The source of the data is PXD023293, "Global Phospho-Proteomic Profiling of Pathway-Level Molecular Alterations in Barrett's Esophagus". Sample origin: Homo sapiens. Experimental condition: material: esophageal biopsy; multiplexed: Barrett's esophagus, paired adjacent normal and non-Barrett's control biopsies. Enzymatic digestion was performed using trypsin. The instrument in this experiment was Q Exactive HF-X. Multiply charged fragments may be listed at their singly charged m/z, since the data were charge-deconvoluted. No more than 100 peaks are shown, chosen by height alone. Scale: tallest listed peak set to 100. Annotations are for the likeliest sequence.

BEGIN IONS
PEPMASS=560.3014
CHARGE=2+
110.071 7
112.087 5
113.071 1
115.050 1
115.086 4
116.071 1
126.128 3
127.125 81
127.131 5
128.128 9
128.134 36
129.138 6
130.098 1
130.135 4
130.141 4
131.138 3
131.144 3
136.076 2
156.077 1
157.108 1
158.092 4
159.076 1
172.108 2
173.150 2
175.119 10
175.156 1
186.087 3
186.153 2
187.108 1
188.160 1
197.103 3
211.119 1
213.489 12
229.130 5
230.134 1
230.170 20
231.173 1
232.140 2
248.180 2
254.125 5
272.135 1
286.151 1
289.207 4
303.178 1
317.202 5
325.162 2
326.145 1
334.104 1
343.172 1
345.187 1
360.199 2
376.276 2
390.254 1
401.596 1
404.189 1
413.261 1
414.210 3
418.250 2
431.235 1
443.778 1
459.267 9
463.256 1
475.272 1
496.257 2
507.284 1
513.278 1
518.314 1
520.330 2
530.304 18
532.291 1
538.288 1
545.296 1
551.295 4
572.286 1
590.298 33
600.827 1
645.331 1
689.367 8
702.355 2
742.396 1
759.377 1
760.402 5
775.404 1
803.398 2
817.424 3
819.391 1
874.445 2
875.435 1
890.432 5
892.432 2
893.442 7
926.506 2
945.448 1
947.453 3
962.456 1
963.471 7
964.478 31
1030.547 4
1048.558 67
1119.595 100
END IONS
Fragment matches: 303.178 [y3 +GRA]; 360.199 [y4 +G]; 431.235 [y5 +A]; 530.304 [y6 +V]; 645.331 [y7 +D]; 702.355 [y8 +G]; 803.398 [y9 +T]; 317.202 [b1 +[+229.1629]-S]; 418.250 [b2 +T]; 475.272 [b3 +G]; 590.298 [b4 +D]; 689.367 [b5 +V]; 760.402 [b6 +A]; 817.424 [b7 +G]; 874.445 [b8 +G]; 1030.547 [b9 +R]; 229.130 [y2-NH3]; 286.151 [y3-NH3]; 343.172 [y4-NH3]; 414.210 [y5-NH3]; 513.278 [y6-NH3]; 572.286 [b4-H2O]; 742.396 [b6-H2O]; 289.207 [a1]; 390.254 [a2]; 551.295 [precursor-H2O++]; 1119.595 [precursor]; 186.087 [AGG internal]; 112.087 [Imm-R-NH3]; 230.170 [whole tag]; 126.128 [reporter ion]; 127.125 [reporter ion]; 127.131 [reporter ion]; 128.128 [reporter ion]; 128.134 [reporter ion]; 129.138 [reporter ion]; 130.135 [reporter ion]; 130.141 [reporter ion]; 131.138 [reporter ion]; 131.144 [reporter ion]; 230.134 [y2-NH3 isotope]; 231.173 [whole tag isotope]
Candidate: [+229.1629]-STGDVAGGRA (99%)
Elemental formula: C42[13C]4H79N14[15N]O17
Monoisotopic mass: 1118.5883 Da
Precursor mass error: -0.0 ppm
Explained intensity: 64%
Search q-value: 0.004
Protein match: Dipeptidyl peptidase 3 (DPP3, Q9NY33)
Residues: 630-639
Organism: Homo sapiens
Precursor neutral mass: 1118.588 Da
Specificity: one end was not made by the enzyme